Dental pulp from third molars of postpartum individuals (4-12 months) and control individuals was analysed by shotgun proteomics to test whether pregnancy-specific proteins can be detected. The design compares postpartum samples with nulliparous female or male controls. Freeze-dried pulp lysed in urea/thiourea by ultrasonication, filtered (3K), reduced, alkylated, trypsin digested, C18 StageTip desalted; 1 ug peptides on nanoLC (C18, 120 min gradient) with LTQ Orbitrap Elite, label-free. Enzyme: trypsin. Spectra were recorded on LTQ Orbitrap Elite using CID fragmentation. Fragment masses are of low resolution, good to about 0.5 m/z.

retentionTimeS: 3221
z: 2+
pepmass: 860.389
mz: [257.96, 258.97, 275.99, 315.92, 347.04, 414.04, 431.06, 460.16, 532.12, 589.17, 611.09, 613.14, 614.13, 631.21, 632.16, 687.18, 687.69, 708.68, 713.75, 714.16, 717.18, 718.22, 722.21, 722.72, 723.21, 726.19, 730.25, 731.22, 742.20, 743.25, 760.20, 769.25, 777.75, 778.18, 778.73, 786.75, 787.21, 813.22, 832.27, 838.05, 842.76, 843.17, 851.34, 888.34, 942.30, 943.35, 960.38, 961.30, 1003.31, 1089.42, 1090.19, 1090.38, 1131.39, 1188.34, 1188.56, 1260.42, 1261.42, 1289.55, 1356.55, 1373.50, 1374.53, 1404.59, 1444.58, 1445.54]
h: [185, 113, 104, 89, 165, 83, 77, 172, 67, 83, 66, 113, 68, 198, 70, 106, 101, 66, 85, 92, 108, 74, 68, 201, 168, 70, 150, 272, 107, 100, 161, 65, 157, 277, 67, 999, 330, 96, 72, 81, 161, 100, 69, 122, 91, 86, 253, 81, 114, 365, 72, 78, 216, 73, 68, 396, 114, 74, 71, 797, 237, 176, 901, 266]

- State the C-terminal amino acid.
  Glutamate [E].

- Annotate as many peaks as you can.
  [(275.99, "y2"), (315.92, "b2"), (347.04, "y3"), (414.04, "b3-NH3"), (431.06, "b3"), (460.16, "y4"), (532.12, "b4"), (589.17, "y5"), (613.14, "b5-H2O"), (631.21, "b5"), (632.16, "b5 isotope"), (717.18, "y6"), (722.72, "b12++"), (742.20, "b6-H2O"), (760.20, "b6"), (786.75, "b13++"), (832.27, "y7"), (851.34, "p-H2O++"), (888.34, "b7"), (960.38, "y8"), (961.30, "y8 isotope"), (1003.31, "b8"), (1089.42, "y9"), (1131.39, "b9"), (1188.56, "y10"), (1260.42, "b10"), (1261.42, "b10 isotope"), (1289.55, "y11"), (1356.55, "b11-NH3"), (1373.50, "b11"), (1374.53, "b11 isotope"), (1404.59, "y12"), (1444.58, "b12"), (1445.54, "b12 isotope")]

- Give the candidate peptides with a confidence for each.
  WEDTVEKDQELAQE
Match probability: 0.99

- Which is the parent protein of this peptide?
  Nestin (NES, P48681), residues 951 to 964.

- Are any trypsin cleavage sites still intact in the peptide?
  1 missed, following K7.